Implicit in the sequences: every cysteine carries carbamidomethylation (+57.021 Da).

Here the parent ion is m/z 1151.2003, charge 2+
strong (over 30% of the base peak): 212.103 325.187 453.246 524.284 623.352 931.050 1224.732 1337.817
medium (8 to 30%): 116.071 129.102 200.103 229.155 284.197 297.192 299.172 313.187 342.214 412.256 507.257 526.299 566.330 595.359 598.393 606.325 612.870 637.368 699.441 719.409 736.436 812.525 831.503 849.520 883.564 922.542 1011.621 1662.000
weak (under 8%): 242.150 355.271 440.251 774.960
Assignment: KLLSGVTIAQGGVLPNIQAVLLP
Confidence in the match: 99%
Modified residues: none | Elemental formula: C106H185N27O29 | Calculated mass: 2300.3832 Da | Precursor error: +1.3 ppm | Matched intensity: 80% | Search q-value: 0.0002 | Observed mass: 2300.386 Da | Order taken from the database: K1-L3, S4-V6, G11-V13, P15-N16, Q18-A19, V20-L21
Fragment annotation: 116.071 -> y1; 200.103 -> int AQ; 212.103 -> int PN; 229.155 -> y2; 242.150 -> int IQ; 284.197 -> int AVL; 299.172 -> int QAV; 313.187 -> int IAQ; 325.187 -> int LPN; 355.271 -> b3; 412.256 -> int IQAV; 453.246 -> int PNIQ; 524.284 -> int PNIQA; 598.393 -> b6; 612.870 -> b13 2+; 623.352 -> int PNIQAV; 699.441 -> b7; 774.960 -> b16 2+; 812.525 -> b8; 831.503 -> b17 2+; 883.564 -> b9; 922.542 -> b19-NH3 2+; 931.050 -> b19 2+; 1011.621 -> b10; 1224.732 -> b13; 1337.817 -> b14; 1662.000 -> b17

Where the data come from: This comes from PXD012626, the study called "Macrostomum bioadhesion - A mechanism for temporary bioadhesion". The origin of the sample is Macrostomum lignano. Sample conditions: strain: DV1; material: tail tissue; extract: deglycosylated. Digestion: Lys-N. Instrument used: Q Exactive. Fragmentation used: HCD.